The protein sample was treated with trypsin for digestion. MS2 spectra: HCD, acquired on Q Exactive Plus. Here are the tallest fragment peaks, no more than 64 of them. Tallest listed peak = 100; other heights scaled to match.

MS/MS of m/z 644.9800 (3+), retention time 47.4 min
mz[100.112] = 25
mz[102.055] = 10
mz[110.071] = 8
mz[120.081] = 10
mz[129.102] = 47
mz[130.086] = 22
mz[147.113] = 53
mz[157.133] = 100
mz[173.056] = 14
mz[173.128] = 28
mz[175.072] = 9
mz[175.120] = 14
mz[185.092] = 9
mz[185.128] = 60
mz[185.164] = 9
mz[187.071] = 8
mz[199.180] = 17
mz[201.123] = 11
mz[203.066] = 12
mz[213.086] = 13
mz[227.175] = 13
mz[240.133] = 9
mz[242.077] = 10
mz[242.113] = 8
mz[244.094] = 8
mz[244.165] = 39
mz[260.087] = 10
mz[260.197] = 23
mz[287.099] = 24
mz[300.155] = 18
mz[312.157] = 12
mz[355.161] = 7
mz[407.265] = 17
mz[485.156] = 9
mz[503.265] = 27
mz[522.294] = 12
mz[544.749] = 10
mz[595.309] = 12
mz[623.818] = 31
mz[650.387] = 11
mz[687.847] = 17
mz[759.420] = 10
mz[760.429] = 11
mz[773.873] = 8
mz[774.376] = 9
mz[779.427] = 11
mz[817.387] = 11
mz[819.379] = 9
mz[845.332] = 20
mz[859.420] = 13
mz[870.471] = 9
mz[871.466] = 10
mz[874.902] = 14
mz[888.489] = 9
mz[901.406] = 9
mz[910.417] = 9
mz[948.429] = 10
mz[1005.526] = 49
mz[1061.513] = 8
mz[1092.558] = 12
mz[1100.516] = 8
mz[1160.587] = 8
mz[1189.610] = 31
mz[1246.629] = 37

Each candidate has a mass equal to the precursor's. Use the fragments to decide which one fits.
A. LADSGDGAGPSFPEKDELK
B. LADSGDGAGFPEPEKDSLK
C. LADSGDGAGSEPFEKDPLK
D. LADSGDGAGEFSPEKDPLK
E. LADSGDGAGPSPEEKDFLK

It's E: LADSGDGAGPSPEEKDFLK.

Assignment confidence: very high
Peaks accounted for: {"147.113": "y1", "260.197": "y2", "407.265": "y3", "522.294": "y4", "650.387": "y5", "779.427": "y6", "1005.526": "y8", "503.265": "y8^2+", "1092.558": "y9", "1189.610": "y10", "595.309": "y10^2+", "1246.629": "y11", "623.818": "y11^2+", "687.847": "y13^2+", "773.873": "y15^2+", "817.387": "y16^2+", "874.902": "y17^2+", "910.417": "y18^2+", "185.128": "b2", "300.155": "b3", "129.102": "y1-H2O", "130.086": "y1-NH3", "157.133": "a2", "173.056": "internal GD", "175.072": "internal DS-CO", "185.092": "internal PS", "187.071": "internal AD", "203.066": "internal DS", "242.077": "internal DSG-H2O", "242.113": "internal GPS", "244.094": "internal DGA", "260.087": "internal DSG", "102.055": "immonium E", "120.081": "immonium F", "774.376": "y15^2+ 13C"}